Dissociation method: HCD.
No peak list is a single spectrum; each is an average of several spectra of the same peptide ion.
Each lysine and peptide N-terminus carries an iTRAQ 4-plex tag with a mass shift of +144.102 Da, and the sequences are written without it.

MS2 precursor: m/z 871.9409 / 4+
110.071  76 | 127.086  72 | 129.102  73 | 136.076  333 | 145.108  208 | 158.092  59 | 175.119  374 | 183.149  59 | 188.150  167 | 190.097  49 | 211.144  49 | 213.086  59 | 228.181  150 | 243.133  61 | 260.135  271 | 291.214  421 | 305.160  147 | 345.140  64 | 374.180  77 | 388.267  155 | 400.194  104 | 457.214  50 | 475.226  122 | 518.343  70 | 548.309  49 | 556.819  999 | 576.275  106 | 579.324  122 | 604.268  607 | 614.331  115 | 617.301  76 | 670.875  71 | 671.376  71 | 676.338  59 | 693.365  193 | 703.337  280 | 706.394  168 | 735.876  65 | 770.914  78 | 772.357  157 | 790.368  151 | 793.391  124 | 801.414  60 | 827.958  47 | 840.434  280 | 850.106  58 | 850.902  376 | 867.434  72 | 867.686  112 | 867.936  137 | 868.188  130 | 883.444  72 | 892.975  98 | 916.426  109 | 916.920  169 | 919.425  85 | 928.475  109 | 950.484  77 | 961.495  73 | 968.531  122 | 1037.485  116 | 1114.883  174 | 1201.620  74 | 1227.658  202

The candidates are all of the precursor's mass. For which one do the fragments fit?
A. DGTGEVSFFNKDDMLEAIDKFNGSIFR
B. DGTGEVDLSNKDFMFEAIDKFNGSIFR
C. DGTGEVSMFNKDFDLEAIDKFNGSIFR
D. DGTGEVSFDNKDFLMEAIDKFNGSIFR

DGTGEVSFFNKDDMLEAIDKFNGSIFR, candidate A.

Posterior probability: 99%
Ion assignments:
mz,ion
145.108,intact tag
158.092,y1-NH3
175.119,y1
243.133,internal LE
260.135,b1
305.160,y2-NH3
345.140,internal GTGE
374.180,internal MLE
400.194,b3-H2O
457.214,b4-H2O
475.226,b4
548.309,y8-NH3^2+
556.819,y8^2+
576.275,a5
579.324,y5
604.268,b5
614.331,y9^2+
617.301,internal NKDD
670.875,y10^2+
671.376,y10^2+ iso1
676.338,y6-NH3
693.365,y6
703.337,b6
706.394,y11^2+
735.876,b11^2+
770.914,y12^2+
772.357,b7-H2O
790.368,b7
793.391,b12^2+
840.434,y7
850.106,y19^3+
850.902,b13^2+
867.434,p-H2O^4+
867.686,p-NH3^4+
867.936,p-NH3^4+ iso1
868.188,p-NH3^4+ iso2
892.975,y14^2+
916.426,b14^2+
916.920,b14^2+ iso1
919.425,b8-H2O
950.484,y15^2+
1037.485,b16^2+
1227.658,y9